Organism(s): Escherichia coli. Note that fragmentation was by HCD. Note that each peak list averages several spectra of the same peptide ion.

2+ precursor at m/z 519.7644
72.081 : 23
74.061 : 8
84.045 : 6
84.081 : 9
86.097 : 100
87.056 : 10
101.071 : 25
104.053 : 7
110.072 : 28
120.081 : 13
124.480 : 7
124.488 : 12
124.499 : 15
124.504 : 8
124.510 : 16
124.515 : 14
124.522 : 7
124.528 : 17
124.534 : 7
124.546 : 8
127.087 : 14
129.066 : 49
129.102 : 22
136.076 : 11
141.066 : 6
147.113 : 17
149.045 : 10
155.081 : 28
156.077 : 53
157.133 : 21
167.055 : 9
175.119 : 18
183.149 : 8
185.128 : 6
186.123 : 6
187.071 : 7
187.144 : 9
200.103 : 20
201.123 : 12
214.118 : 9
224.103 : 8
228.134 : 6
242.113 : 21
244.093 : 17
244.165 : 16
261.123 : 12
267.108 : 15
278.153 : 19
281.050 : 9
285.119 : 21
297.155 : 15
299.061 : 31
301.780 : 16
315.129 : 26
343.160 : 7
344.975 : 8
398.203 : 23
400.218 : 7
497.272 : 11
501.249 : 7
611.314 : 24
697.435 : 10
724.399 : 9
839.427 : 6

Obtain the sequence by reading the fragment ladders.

At charge 2+, a precursor m/z of 519.7644 gives a neutral mass of 1037.514 Da.

y ladder, starting at 19.018 for water plus a proton, read from the C-terminus:
y1 156.077: +137.059 = H
y2 285.119: +129.042 = E
y3 398.203: +113.084 = L/I
y4 497.272: +99.069 = V
y5 611.314: +114.042 = N
y6 724.399: +113.085 = L/I
y7 839.427: +115.028 = D
From: last y ion; to: whole peptide (MH+); difference: 199.09 = possibly A + Q (order not shown)

Reading the b ions from the N-terminus, with a proton (1.007) as the start:
b 129.066: +128.059 = possibly Q, or A + G (order not shown)
b 200.103: +71.037 = A
b 315.129: +115.026 = D

Together the steps give [128.059 Da]ADLNVLEH, with each open stretch written as its mass. Leu and Ile weigh the same, so both are written L.

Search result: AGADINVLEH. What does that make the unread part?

128.059 Da is AG, whose residues add up to 128.059.
Whole peptide: calculated 1037.514 Da, measured 1037.514.

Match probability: 99%
Peak assignments:
immonium L/I: 86.097
y1+: 156.077
b2+: 129.066
immonium H: 110.072
b4+: 315.129
a2+: 101.071
y5+: 611.314
y3+: 398.203
immonium V: 72.081
y2+: 285.119
b3+: 200.103
internal GAD: 244.093
y5-H2O++: 297.155
y2-H2O+: 267.108
y4+: 497.272
immonium N: 87.056
internal NV: 214.118
y6+: 724.399
internal DIN: 343.160
internal AD: 187.071
internal IN: 228.134
immonium E-H2O: 84.045
y7+: 839.427
internal NV-CO: 186.123